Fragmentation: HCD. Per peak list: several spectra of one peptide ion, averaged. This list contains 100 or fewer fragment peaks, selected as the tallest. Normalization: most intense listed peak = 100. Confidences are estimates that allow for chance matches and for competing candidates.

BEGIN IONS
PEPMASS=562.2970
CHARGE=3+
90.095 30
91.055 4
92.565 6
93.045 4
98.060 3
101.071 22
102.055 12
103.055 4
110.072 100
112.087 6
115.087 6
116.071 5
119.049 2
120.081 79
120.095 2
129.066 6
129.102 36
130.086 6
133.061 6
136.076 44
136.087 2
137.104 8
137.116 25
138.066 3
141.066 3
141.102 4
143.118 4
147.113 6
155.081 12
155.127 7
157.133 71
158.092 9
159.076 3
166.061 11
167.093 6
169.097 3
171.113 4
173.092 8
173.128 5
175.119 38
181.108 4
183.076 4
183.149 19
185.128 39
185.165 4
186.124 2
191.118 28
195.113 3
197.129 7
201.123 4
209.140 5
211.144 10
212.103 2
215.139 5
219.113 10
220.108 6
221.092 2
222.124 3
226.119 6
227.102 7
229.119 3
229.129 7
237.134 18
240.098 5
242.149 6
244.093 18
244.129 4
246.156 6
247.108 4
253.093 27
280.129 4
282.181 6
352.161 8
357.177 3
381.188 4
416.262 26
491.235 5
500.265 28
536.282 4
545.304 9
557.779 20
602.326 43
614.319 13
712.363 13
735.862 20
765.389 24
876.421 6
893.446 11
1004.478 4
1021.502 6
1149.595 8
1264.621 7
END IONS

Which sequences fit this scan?
AIVHDKQQYGEGLAR 0.99

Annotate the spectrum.
110.072 = H immonium; 157.133 = a2+; 136.076 = Y immonium; 602.326 = y6+; 185.128 = b2+; 175.119 = y1+; 416.262 = y4+; 765.389 = y7+; 101.071 = Q immonium; 244.093 = internal GEG; 102.055 = E immonium; 893.446 = y8+; 158.092 = y1-NH3+; 545.304 = y5+; 352.161 = internal VHD; 1149.595 = y10+; 229.129 = y2-NH3+; 1264.621 = y11+; 246.156 = y2+; 1021.502 = y9+; 242.149 = internal GLA; 876.421 = y8-NH3+; 112.087 = R-NH3 immonium; 536.282 = b5+; 1004.478 = y9-NH3+; 381.188 = internal HDK; 357.177 = internal GEGL

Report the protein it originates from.
Leu/Ile/Val-binding protein (livJ, P0AD96), residues 165 to 179.

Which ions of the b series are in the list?
b2 and b5.